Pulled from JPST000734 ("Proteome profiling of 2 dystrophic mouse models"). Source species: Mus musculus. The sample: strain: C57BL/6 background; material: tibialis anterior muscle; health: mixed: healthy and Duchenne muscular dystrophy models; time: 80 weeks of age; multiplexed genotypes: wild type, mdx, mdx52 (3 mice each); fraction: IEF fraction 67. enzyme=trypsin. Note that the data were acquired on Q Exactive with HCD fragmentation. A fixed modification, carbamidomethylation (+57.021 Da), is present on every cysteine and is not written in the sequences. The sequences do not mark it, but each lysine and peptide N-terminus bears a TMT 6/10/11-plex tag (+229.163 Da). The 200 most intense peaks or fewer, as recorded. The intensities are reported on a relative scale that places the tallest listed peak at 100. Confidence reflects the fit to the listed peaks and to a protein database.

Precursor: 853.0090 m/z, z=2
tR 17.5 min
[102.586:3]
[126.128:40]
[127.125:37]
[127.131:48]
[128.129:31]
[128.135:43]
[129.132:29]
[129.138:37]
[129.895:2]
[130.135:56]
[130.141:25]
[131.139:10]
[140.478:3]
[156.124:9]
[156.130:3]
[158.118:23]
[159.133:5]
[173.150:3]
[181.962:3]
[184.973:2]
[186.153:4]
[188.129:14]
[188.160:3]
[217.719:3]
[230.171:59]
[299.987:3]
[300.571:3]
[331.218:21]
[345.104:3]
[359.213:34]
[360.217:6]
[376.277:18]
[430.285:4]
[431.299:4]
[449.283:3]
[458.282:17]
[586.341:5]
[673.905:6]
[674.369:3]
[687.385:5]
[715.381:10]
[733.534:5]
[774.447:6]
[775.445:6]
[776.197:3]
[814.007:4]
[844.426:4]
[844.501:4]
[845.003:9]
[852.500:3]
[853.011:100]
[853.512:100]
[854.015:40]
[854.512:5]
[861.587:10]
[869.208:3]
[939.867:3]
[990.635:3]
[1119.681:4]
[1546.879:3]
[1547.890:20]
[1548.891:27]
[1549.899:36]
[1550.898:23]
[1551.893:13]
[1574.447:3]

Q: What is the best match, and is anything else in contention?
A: {"EVQEEQKK": "near certain, 99%"}

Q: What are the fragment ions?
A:
376.277,y1
733.534,y2
861.587,y3
990.635,y4
1119.681,y5
673.905,y7^2+
359.213,b1
458.282,b2
586.341,b3
715.381,b4
844.426,b5
331.218,a1
430.285,a2
687.385,a4
844.501,precursor-17^2+
853.011,precursor^2+
230.171,intact tag
126.128,tag reporter
127.125,tag reporter
127.131,tag reporter
128.129,tag reporter
128.135,tag reporter
129.132,tag reporter
129.138,tag reporter
130.135,tag reporter
130.141,tag reporter
131.139,tag reporter
360.217,b1 M+1
853.512,precursor^2+ M+1
854.015,precursor^2+ M+2
854.512,precursor^2+ M+3

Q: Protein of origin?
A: NAD(P)H dehydrogenase [quinone] 1 (Nqo1, Q64669), residues 242 to 249.

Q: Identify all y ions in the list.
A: y1, y2, y3, y4, y5 and y7.

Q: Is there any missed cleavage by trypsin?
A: The missed-cleavage count is 1, with no cut after K7.

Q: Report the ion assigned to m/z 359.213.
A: At m/z 359.213: b1, corresponding to the first residue (E), charge 1+.